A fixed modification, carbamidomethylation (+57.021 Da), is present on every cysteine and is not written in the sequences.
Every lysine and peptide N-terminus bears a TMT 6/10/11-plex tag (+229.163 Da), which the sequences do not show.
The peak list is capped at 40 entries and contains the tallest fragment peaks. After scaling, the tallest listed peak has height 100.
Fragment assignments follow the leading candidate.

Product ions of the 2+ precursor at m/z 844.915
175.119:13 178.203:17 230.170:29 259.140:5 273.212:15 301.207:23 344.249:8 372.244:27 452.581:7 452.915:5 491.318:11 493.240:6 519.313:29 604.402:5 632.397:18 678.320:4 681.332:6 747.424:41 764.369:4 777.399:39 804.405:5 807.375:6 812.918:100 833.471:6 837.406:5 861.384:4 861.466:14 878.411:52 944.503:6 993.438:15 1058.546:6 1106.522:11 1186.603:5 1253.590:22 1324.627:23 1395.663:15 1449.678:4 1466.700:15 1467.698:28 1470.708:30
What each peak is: 175.12 (y1 +R), 681.33 (y5), 301.21 (b1 +A), 372.24 (b2 +A), 519.31 (b3 +F), 632.40 (b4 +I), 747.42 (b5 +D), 861.47 (b6 +N), 259.14 (y2-17), 764.37 (y6-64), 878.41 (y7-64), 993.44 (y8-64), 1106.52 (y9-64), 1253.59 (y10-64), 1324.63 (y11-64), 944.50 (b7-64), 1058.55 (b8-64), 1186.60 (b9-64), 1395.66 (b10-18), 273.21 (a1), 344.25 (a2), 491.32 (a3), 604.40 (a4), 833.47 (a6), 812.92 (parent-64^2), 230.17 (tag ion)
Assignment: AAFIDNM(ox)NQYTR
Certainty: 99%
Molecular formula: C70[13C]4H114N19[15N]O23S
Bonds covered: 8 of 11
Taxon: Mus musculus
Residues the ladder does not order: N8-T11

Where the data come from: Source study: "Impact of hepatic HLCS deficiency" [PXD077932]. Source species: Mus musculus. For digestion, trypsin was used. Note that the data were acquired on Orbitrap Fusion Lumos with HCD fragmentation.